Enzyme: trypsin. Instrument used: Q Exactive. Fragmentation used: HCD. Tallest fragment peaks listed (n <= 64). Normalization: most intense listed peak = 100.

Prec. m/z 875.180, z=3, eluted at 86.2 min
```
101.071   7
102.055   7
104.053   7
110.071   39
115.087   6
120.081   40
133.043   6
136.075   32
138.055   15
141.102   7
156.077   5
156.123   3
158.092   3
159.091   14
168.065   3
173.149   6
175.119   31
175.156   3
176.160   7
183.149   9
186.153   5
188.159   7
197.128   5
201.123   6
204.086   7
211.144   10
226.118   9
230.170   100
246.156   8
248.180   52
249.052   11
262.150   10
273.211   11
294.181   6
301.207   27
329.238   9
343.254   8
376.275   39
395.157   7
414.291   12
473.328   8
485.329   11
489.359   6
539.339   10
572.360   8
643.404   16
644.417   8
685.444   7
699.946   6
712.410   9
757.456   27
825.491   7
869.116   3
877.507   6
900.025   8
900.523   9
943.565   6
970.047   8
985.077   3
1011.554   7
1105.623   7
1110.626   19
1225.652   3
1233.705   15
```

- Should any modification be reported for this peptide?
  Yes. The peptide carries the following: a TMT 6/10/11-plex tag on the N-terminus and a TMT 6/10/11-plex tag on K8.

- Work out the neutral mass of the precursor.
  2622.518 Da [(m/z − 1.00728) × 3].

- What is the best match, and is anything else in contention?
  (tmt)-AIASLWGK(tmt)IDVGEIGPQALAR (high)

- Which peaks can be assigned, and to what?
  * 230.170 = whole tag
* 175.119 = y1
* 301.207 = b1
* 757.456 = b10²⁺
* 1110.626 = y11
* 643.404 = b8²⁺
* 159.091 = imm(W)
* 414.291 = b2
* 485.329 = b3
* 273.211 = a1
* 712.410 = y7
* 900.523 = b13²⁺ isotope
* 572.360 = b4
* 970.047 = y16²⁺
* 900.025 = b13²⁺
* 246.156 = y2
* 101.071 = imm(Q)
* 1011.554 = y10
* 825.491 = y8
* 1105.623 = y19²⁺
* 102.055 = imm(E)
* 685.444 = b5
* 699.946 = b9²⁺
* 158.092 = y1-NH3
* 1225.652 = y12
* 985.077 = b15²⁺

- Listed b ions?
  b1, b2, b3, b4, b5, b8, b9, b10, b13 and b15.